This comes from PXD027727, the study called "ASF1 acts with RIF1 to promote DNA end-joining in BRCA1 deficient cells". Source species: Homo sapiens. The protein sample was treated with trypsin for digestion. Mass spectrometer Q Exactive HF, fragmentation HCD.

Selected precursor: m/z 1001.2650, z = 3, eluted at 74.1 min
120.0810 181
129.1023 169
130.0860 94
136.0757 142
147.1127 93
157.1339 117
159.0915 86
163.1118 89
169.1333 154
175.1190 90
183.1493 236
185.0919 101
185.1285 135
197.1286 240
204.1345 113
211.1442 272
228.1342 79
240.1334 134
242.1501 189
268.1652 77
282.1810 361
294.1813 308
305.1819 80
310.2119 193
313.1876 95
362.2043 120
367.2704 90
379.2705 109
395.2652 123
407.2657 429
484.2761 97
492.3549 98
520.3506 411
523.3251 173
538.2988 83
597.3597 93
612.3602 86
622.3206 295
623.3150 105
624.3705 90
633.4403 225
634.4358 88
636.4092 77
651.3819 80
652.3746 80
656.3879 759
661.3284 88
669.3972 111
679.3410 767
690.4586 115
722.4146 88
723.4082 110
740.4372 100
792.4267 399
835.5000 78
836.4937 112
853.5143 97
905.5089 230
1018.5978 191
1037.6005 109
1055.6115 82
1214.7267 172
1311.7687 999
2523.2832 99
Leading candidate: QKEAVLAITTPLAIQLPPVLIIGPYGTGK, probability 0.99
Chemical formula: C141H237N33O38; Theoretical neutral mass: 3000.7627 Da; Precursor mass error: +3.5 ppm; Share of listed intensity explained: 86%; Bonds covered: 15 of 28; Measured neutral mass: 3000.773 Da; Residues whose order the peaks leave open: Q1-L6, P11-L16, P18-V19, P24-Y25
Peaks accounted for: b2-18^2+ 120.08; y1-18 129.10; y1-17 130.09; immonium Y 136.08; y1 147.11; int(LA-28) 157.13; int(PV-28) 169.13; int(PL-28) 183.15; b3-17^2+ 185.09; int(LA) 185.13; int(PV) 197.13; y2 204.13; int(PL) 211.14; b2-17 240.13; int(IQ) 242.15; int(IGP) 268.17; int(PLA) 282.18; int(PPV) 294.18; y3 305.18; int(PVL) 310.21; int(AIQ) 313.19; y4 362.20; int(PLAI) 395.27; int(LPPV) 407.27; int(PPVLI) 520.35; int(PLAIQ) 523.33; b5-18 538.30; y6 622.32; b12-18^2+ 624.37; int(PLAIQL) 636.41; b6-18 651.38; y13^2+ 656.39; y7-18 661.33; b6 669.40; y7 679.34; b7-18 722.41; b7-17 723.41; b7 740.44; y8 792.43; b8-18 835.50; b8-17 836.49; b8 853.51; y9 905.51; y10 1018.60; b10-18 1037.60; b10 1055.61; y12 1214.73; y13 1311.77